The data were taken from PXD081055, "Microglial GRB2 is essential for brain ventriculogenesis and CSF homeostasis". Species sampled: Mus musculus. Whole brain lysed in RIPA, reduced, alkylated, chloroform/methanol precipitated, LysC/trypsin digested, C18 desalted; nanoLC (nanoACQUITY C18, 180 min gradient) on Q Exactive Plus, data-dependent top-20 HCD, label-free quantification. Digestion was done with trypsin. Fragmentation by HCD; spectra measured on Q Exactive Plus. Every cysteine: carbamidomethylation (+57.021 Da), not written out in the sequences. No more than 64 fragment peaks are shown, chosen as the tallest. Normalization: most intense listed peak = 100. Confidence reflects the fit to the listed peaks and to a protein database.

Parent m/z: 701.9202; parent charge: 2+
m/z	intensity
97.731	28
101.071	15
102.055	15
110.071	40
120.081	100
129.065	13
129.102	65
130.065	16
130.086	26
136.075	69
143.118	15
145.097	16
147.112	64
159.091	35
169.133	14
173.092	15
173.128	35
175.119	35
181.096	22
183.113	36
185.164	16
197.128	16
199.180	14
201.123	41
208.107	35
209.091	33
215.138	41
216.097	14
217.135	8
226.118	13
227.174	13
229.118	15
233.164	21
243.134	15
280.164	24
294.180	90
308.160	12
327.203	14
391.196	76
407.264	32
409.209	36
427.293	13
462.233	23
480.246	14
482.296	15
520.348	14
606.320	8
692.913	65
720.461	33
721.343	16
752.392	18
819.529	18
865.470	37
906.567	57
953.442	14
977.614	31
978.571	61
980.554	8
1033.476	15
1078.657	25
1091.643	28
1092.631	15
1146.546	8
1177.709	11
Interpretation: QPVTASVSLLIFK, probability 99%
Modifications: none
Precursor mass error: +1.9 ppm
Intensity explained: 65%
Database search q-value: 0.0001
Species: Mus musculus
Peak labels: 147.112 y1; 294.180 y2; 407.264 y3; 520.348 y4; 720.461 y6; 819.529 y7; 906.567 y8; 977.614 y9; 1078.657 y10; 1177.709 y11; 226.118 b2; 129.102 y1-18; 130.086 y1-17; 208.107 b2-18; 209.091 b2-17; 308.160 b3-17; 409.209 b4-17; 480.246 b5-17; 752.392 b8-18; 865.470 b9-18; 978.571 b10-18; 1091.643 b11-18; 1092.631 b11-17; 101.071 a1; 692.913 prec-18(2+); 145.097 internal TA-28; 169.133 internal PV-28; 173.092 internal TA; 173.128 internal VT-28; 183.113 internal VT-18; 197.128 internal PV; 199.180 internal LL-28; 201.123 internal VT; 227.174 internal LL; 427.293 internal SLLI; 120.081 imm F